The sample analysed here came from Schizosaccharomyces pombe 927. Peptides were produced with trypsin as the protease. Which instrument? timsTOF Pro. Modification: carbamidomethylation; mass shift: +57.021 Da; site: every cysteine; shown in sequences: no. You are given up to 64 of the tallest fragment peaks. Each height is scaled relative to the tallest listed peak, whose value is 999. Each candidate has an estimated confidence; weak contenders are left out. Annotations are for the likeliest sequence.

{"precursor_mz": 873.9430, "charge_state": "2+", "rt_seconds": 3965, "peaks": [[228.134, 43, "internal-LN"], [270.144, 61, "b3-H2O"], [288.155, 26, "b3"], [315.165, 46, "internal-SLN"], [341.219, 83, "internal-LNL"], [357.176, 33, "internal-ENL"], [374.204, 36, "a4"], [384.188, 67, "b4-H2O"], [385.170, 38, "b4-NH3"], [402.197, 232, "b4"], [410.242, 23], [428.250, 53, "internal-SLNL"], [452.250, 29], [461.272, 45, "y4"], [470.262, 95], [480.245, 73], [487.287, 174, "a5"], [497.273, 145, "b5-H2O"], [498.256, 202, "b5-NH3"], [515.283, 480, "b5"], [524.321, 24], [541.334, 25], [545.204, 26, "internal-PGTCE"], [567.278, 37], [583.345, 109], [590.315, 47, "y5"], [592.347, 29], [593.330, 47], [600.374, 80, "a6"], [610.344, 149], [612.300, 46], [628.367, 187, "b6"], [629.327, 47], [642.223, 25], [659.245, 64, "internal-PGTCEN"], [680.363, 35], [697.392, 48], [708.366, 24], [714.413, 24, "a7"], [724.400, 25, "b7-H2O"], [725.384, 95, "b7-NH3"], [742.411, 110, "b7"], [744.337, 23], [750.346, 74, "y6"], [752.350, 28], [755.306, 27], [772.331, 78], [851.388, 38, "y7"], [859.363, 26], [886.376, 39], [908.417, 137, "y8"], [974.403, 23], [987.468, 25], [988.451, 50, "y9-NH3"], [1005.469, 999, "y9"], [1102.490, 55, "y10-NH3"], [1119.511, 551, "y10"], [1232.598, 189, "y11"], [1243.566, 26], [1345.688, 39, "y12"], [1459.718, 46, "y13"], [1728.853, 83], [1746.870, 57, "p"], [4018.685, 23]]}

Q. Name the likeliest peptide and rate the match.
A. SSLNLINPGTCENLSK (almost certain, 99%)

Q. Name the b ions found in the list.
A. b3, b4, b5, b6 and b7.

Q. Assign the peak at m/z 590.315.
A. Identity of m/z 590.315: y5 - the last 5 residues (ENLSK), charge 1+.